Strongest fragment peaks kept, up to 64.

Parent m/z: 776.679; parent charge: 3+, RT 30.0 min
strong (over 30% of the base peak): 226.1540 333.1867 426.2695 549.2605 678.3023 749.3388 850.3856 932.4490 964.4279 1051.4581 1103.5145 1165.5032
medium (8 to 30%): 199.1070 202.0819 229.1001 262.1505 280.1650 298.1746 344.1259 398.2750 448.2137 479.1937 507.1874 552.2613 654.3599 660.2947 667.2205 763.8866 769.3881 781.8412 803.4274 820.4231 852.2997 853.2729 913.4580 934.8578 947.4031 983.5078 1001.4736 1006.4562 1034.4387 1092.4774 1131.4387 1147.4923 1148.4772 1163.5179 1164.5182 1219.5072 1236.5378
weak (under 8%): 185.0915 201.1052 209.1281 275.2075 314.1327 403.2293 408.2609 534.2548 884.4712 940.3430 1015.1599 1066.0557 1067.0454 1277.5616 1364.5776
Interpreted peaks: [(262.1505, "y(2) +SR"), (333.1867, "y(3) +A"), (448.2137, "y(4) +D"), (549.2605, "y(5) +T"), (678.3023, "y(6) +E"), (749.3388, "y(7) +A"), (850.3856, "y(8) +T"), (964.4279, "y(9) +N"), (1051.4581, "y(10) +S"), (1165.5032, "y(11) +N"), (1236.5378, "y(12) +A"), (226.1540, "b(2) +KP"), (426.2695, "b(4) +SI"), (654.3599, "b(6) +PM"), (769.3881, "b(7) +D"), (932.4490, "b(8) +Y"), (1092.4774, "b(9) +C(cam)"), (1163.5179, "b(10) +A"), (1277.5616, "b(11) +N"), (660.2947, "y(6)-H2O"), (947.4031, "y(9)-NH3"), (1034.4387, "y(10)-NH3"), (1147.4923, "y(11)-H2O"), (1148.4772, "y(11)-NH3"), (1219.5072, "y(12)-NH3"), (209.1281, "b(2)-NH3"), (408.2609, "b(4)-H2O"), (398.2750, "a(4)"), (185.0915, "int(PS)"), (201.1052, "int(PM-CO)"), (202.0819, "int(NS)"), (229.1001, "int(PM)"), (280.1650, "int(PSI-H2O)"), (298.1746, "int(PSI)"), (344.1259, "int(PMD)"), (507.1874, "int(PMDY)"), (667.2205, "int(PMDYC(cam))"), (1164.5182, "b(10) 13C")]
Best candidate: KPSIPMDYC(cam)ANSNTAETDASR
Est. probability: 0.99
Mods: carbamidomethylation on C9
Intensity explained: 77%
Backbone bonds with an ion: 16 of 20
Taxon: Chaetomium thermophilum
Observed mass: 2327.015 Da
Termini: one end was not made by the enzyme
Stretches of unproven order: K1-P2, S3-I4, P5-M6, S20-R21

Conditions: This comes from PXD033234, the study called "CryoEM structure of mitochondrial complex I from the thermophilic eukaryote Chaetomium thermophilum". Sample organism: Thermochaetoides thermophila. Recorded for this sample: material: purified mitochondrial complex I. Digestion: trypsin. Which instrument and fragmentation? Orbitrap Fusion Lumos and HCD.